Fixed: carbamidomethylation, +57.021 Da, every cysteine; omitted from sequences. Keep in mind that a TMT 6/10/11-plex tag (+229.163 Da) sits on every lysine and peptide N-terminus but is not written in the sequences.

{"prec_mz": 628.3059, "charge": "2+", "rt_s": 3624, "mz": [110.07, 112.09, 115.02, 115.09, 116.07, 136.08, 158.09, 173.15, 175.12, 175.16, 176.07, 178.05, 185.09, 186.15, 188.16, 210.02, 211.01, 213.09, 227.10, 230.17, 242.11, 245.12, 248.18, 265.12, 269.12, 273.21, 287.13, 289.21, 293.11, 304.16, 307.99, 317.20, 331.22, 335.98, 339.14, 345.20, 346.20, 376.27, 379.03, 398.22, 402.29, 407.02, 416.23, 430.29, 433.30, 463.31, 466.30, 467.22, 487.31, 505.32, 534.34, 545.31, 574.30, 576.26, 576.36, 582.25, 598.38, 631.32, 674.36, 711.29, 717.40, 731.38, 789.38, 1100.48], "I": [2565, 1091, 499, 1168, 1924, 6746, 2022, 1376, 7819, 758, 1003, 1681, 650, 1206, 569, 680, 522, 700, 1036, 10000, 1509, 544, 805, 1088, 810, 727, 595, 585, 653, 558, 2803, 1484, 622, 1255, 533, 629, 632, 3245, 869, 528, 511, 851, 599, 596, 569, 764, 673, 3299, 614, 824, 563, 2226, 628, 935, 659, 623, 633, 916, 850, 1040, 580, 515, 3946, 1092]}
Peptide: SIDQ[+0.9840]DYER
Confidence in the match: near certain, 99%
Mods: deamidation on Q4; Elemental formula: C50[13C]4H83N12[15N]O21; Error: +3.3 ppm; Bond coverage: 7 of 7; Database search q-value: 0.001; Source protein: Tight junction protein 2 (TJP2, Q9UDY2); Species: Homo sapiens; Measured neutral mass: 1254.597 Da
Peak labels: 112.09 imm. R-NH3, 136.08 imm. Y, 158.09 y1-NH3, 175.12 y1, 230.17 intact tag, 287.13 y2-NH3, 289.21 a1, 304.16 y2, 317.20 b1, 402.29 a2, 430.29 b2, 467.22 y3, 545.31 b3, 582.25 y4, 674.36 b4, 711.29 y5, 789.38 b5

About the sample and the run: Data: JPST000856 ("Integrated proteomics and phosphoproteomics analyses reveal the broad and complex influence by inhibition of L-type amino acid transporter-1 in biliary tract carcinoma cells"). The sample comes from Homo sapiens. Sample details: strain: HuCCT1; material: biliary tract cancer cells; extract: whole proteome. Peptides were generated by digestion with trypsin. The instrument in this experiment was Q Exactive.